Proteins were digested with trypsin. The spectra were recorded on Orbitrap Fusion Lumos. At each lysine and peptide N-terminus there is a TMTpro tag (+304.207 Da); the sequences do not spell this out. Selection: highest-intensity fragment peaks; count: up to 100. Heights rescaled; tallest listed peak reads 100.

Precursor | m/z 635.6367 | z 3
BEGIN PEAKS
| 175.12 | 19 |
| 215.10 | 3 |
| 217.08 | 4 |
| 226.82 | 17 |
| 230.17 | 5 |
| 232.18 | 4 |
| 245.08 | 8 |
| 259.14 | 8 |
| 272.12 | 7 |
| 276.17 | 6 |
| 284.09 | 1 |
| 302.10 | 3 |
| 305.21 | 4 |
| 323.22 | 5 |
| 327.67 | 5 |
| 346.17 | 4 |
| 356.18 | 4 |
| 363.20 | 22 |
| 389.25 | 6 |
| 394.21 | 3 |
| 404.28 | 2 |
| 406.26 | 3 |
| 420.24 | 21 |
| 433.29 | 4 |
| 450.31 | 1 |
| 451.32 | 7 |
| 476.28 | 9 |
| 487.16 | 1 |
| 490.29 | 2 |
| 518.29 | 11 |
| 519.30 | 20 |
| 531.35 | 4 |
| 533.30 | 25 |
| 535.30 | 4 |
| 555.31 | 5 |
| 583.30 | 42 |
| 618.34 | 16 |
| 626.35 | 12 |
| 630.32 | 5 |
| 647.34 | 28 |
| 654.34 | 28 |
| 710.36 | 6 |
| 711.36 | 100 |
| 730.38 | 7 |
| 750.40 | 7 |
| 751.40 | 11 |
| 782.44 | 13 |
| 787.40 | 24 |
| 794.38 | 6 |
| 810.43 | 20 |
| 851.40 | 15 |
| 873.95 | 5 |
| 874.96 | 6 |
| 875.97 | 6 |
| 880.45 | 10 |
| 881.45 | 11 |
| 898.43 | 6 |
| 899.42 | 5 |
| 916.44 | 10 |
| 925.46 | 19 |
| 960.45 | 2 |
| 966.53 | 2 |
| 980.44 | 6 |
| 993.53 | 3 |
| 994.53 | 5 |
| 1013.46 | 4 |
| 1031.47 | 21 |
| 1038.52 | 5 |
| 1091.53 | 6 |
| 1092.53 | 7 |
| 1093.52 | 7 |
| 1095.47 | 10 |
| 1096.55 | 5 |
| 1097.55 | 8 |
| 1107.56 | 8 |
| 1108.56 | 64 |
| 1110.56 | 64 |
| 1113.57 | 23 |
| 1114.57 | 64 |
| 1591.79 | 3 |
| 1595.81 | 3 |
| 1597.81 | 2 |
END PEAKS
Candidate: DYAGVDEGM[+15.9949]NGLSTR [99%]
Modified residues: oxidation on M9
Calculated mass: 1903.8906 Da
Explained intensity: 52%
Observed mass: 1903.888 Da
Stretches of unproven order: none
What each peak is: 175.12 (y1); 276.17 (y2); 363.20 (y3); 476.28 (y4); 533.30 (y5); 647.34 (y6); 794.38 (y7); 851.40 (y8); 980.44 (y9); 1095.47 (y10); 420.24 (b1); 583.30 (b2); 654.34 (b3); 711.36 (b4); 810.43 (b5); 925.46 (b6); 259.14 (y2-17); 346.17 (y3-17); 630.32 (y6-17); 730.38 (y7-64); 787.40 (y8-64); 916.44 (y9-64); 1031.47 (y10-64); 555.31 (a2); 626.35 (a3); 782.44 (a5); 215.10 (internal VD); 217.08 (internal DE-28); 245.08 (internal DE); 272.12 (internal GVD); 284.09 (internal DEG-18); 302.10 (internal DEG); 305.21 (intact tag)